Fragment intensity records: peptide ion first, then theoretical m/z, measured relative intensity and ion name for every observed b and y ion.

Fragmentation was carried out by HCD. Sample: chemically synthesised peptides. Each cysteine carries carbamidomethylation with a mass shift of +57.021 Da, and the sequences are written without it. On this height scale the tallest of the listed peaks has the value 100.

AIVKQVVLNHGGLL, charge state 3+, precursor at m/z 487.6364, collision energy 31
132.1019[76] [y1+] 185.1284[88] [b2+] 245.1860[8] [y2+] 284.1969[16] [b3+] 359.2289[8] [y4+]
412.2918[8] [b4+] 496.2878[24] [y5+] 540.3504[40] [b5+] 551.8402[16] [b10++] 580.3510[20] [b11++]
589.3562[12] [y11++] 608.8617[92] [b12++] 610.3307[32] [y6+] 638.8904[56] [y12++] 639.4188[100] [b6+]
665.4037[36] [b13++] 723.4148[76] [y7+] 738.4872[16] [b7+] 822.4832[24] [y8+] 1049.6102[8] [y10+]

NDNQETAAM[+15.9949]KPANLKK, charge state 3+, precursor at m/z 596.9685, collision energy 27
147.1128[19] [y1+] 230.0771[61] [b2+] 275.2078[8] [y2+] 335.7159[5] [y6++] 344.1201[30] [b3+]
399.7634[7] [y7++] 472.1786[17] [b4+] 473.2811[11] [y8++] 508.7997[23] [y9++] 544.3182[34] [y10++]
594.8421[69] [y11++] 601.2213[6] [b5+] 659.3634[91] [y12++] 670.4246[41] [y6+] 723.3927[71] [y13++]
773.3060[5] [b7+] 780.4141[100] [y14++] 798.5196[7] [y7+] 837.9276[31] [y15++] 945.5550[3] [y8+]
991.3785[4] [b9+] 1016.5921[6] [y9+] 1087.6293[3] [y10+]

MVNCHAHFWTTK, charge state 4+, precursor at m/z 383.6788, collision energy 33
147.1128[100] [y1+] 175.1077[7] [y3++] 231.1162[7] [b2+] 248.1605[63] [y2+] 333.1425[3] [b8+++]
341.6816[5] [y5++] 345.1591[2] [b3+] 349.2082[68] [y3+] 410.2110[7] [y6++] 425.6760[4] [b7++]
428.8516[3] [b10+++] 434.5330[2] [y10+++] 445.7296[6] [y7++] 514.2590[28] [y8++] 535.2875[48] [y4+]
592.2498[19] [b9++] 594.2744[20] [y9++] 651.2958[28] [y10++] 682.3559[26] [y5+] 713.2858[3] [b6+]
819.4148[22] [y6+] 850.3447[2] [b7+] 890.4519[15] [y7+] 1027.5109[6] [y8+]